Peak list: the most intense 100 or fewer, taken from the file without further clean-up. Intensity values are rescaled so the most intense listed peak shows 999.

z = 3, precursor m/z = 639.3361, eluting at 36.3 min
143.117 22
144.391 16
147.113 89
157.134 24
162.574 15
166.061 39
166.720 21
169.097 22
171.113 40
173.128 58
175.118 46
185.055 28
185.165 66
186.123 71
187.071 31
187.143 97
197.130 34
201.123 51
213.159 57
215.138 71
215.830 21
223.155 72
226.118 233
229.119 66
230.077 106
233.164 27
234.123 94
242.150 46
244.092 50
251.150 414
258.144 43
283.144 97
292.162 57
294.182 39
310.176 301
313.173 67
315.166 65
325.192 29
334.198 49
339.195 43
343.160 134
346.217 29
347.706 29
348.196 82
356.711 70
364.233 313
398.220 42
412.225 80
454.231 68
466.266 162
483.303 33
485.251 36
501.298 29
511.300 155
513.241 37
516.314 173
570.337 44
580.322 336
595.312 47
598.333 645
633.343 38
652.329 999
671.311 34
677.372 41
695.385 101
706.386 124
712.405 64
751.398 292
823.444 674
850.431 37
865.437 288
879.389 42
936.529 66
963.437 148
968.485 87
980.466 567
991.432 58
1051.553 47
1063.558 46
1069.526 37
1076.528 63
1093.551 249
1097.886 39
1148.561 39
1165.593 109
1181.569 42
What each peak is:
* 652.329 = y6
* 823.444 = b7
* 598.333 = b5
* 980.466 = y9
* 251.150 = b2
* 580.322 = b5-H2O
* 364.233 = b3
* 310.176 = y2
* 751.398 = y7
* 865.437 = y8
* 1093.551 = y10
* 226.118 = internal PQ
* 466.266 = y4
* 511.300 = b4
* 963.437 = y9-NH3
* 343.160 = internal IDN
* 1165.593 = b10
* 230.077 = internal DN
* 695.385 = b6
* 147.113 = y1
* 348.196 = b6^2
* 412.225 = b7^2
* 223.155 = a2
* 454.231 = internal PQID
* 936.529 = b8
* 229.119 = internal ID
* 1076.528 = y10-NH3
* 292.162 = y2-H2O
* 201.123 = internal ID-CO
* 244.092 = internal GEG
* 595.312 = y5
* 1051.553 = b9
* 242.150 = internal QI
* 570.337 = a5
* 339.195 = b6-H2O^2
* 398.220 = internal HLF
* 677.372 = b6-H2O
* 1148.561 = b10-NH3
* 485.251 = internal HLFS
* 483.303 = a4
* 187.071 = internal GE
Candidates, best first:
1. LHLFSPQIDNVGEGVYK (near certain)
Mods: none | Theoretical neutral mass: 1914.9840 Da | Error: +1.3 ppm | Intensity explained: 77% | Bonds covered: 14 of 16 | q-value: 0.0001 | Precursor neutral mass: 1914.986 Da | Order taken from the database: L1-H2, G14-V15

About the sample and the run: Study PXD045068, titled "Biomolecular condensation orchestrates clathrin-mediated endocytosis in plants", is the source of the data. Organism(s): Arabidopsis thaliana. Conditions of this sample: strain: PSB-D; material: cell suspension culture. Enzyme: trypsin. The measurements were made on Q Exactive.